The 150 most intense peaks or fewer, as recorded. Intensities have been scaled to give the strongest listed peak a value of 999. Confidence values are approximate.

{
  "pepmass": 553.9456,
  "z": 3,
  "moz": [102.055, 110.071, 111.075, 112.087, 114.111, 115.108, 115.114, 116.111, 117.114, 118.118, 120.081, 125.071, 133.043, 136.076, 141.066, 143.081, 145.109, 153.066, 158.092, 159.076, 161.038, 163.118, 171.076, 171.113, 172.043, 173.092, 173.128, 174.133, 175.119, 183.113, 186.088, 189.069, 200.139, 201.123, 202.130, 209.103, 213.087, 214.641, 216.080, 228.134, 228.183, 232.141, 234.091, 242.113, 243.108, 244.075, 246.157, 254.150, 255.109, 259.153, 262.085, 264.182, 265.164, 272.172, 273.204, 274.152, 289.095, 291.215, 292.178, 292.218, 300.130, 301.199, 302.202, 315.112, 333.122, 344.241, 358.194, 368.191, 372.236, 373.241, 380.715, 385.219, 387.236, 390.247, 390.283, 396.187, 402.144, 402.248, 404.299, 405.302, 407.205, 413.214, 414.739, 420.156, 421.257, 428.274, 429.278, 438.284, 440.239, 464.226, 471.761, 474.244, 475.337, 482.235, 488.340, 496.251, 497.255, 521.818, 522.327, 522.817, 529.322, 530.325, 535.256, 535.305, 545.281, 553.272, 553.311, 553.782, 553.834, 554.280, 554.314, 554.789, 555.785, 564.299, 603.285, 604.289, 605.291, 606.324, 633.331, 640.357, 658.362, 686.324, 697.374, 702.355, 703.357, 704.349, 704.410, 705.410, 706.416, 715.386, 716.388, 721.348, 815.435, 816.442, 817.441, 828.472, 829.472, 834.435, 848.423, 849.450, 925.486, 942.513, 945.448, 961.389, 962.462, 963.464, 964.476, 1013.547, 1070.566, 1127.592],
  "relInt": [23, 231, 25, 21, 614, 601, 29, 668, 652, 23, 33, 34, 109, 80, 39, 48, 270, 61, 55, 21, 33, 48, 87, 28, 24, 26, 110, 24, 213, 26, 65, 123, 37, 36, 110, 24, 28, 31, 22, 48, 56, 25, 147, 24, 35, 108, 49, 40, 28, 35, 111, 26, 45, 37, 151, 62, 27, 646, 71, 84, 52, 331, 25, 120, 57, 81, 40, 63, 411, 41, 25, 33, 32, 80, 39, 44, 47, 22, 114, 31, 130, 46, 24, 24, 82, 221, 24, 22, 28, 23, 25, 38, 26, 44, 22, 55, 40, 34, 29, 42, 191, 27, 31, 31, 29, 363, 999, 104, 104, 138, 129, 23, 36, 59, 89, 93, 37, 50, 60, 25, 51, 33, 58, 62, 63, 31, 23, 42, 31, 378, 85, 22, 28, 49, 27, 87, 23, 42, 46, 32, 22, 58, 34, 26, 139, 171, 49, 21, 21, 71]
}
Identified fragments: 291.215 -> y1 +K(itraq4), 428.274 -> y2 +H, 214.641 -> y2^2+, 529.322 -> y3 +T, 265.164 -> y3^2+, 658.362 -> y4 +E, 715.386 -> y5 +G, 358.194 -> y5^2+, 828.472 -> y6 +L, 414.739 -> y6^2+, 942.513 -> y7 +N, 471.761 -> y7^2+, 1013.547 -> y8 +A, 1070.566 -> y9 +G, 1127.592 -> y10 +G, 564.299 -> y10^2+, 262.085 -> b2 +C(cam)T, 333.122 -> b3 +A, 420.156 -> b4 +S, 945.448 -> b10, 273.204 -> y1-H2O, 640.357 -> y4-H2O, 697.374 -> y5-H2O, 925.486 -> y7-NH3, 555.785 -> y10-NH3^2+, 244.075 -> b2-H2O, 315.112 -> b3-H2O, 402.144 -> b4-H2O, 133.043 -> a1, 234.091 -> a2, 186.088 -> internal-GGA, 228.134 -> internal-LGG, 243.108 -> internal-GAN, 300.130 -> internal-GGAN, 102.055 -> immonium E, 110.071 -> immonium H, 145.109 -> intact tag, 114.111 -> tag reporter, 115.108 -> tag reporter, 115.114 -> tag reporter, 116.111 -> tag reporter, 117.114 -> tag reporter, 111.075 -> immonium H M+1, 118.118 -> tag reporter M+1, 292.218 -> y1 M+1, 429.278 -> y2 M+1, 530.325 -> y3 M+1, 716.388 -> y5 M+1, 829.472 -> y6 M+1
Peptide: C(cam)TASLGGANLGETHK(itraq4) - 99%
Calculated monoisotopic mass: 1658.8168 Da | Precursor error: -1.1 ppm | Share of listed intensity explained: 48% | Residues the ladder does not order: C1-T2

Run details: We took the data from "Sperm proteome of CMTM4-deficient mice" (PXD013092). The sample was obtained from Mus musculus. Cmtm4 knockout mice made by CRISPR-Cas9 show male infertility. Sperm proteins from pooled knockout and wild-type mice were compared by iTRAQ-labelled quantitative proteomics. Conditions of this sample: material: sperm; itraq mix: Cmtm4 knockout and wild type. Enzymatic digestion was performed using trypsin. Analysis was carried out on Q Exactive.